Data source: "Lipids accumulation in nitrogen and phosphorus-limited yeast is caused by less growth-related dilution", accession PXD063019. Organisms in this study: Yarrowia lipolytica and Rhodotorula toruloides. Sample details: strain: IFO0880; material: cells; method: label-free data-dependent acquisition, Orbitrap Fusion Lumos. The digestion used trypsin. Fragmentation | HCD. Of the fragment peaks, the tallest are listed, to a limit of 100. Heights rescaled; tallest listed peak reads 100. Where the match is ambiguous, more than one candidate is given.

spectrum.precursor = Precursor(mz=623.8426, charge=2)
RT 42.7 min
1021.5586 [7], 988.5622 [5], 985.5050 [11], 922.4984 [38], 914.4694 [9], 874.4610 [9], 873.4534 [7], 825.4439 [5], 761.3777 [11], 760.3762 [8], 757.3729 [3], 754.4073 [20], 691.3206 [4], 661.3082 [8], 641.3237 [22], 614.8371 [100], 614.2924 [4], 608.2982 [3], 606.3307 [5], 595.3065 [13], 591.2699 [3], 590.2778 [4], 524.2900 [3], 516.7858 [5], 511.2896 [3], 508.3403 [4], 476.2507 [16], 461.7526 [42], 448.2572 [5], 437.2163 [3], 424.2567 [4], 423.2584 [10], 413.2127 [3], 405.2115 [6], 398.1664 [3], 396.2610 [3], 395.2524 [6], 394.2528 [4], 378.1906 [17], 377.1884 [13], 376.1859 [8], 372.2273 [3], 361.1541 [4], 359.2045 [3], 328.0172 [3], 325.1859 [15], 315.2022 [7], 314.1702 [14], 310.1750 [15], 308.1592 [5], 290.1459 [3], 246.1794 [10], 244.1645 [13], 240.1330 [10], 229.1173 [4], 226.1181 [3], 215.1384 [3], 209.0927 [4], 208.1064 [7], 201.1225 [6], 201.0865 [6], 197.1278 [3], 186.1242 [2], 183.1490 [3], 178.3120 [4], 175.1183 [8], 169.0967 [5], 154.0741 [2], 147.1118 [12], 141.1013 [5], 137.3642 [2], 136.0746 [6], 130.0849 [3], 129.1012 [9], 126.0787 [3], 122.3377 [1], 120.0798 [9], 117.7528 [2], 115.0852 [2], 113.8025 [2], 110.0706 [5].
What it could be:
* QPVPALGGPDAPK [firm, 99%]
Molecular formula: C56H91N15O17
Monoisotopic mass: 1245.6717 Da
Precursor error: -0.9 ppm
Matched intensity: 54%
Cleavages seen: 8 of 12
Precursor neutral mass: 1245.671 Da
Residues the ladder does not order: Q1-P2, G7-D10
Marked peaks: 129.10: y1-H2O; 130.08: y1-NH3; 141.10: PA-CO internal; 147.11: y1; 169.10: PA internal; 197.13: PV internal; 208.11: b2-H2O; 209.09: b2-NH3; 226.12: b2; 244.16: y2; 308.16: b3-NH3; 315.20: y3; 325.19: b3; 405.21: b4-NH3; 461.75: y10²⁺; 476.25: b5-NH3; 511.29: y11²⁺; 614.84: parent-H2O²⁺; 641.32: y7; 754.41: y8; 825.44: y9; 914.47: b10-H2O; 922.50: y10; 985.51: b11-H2O; 1021.56: y11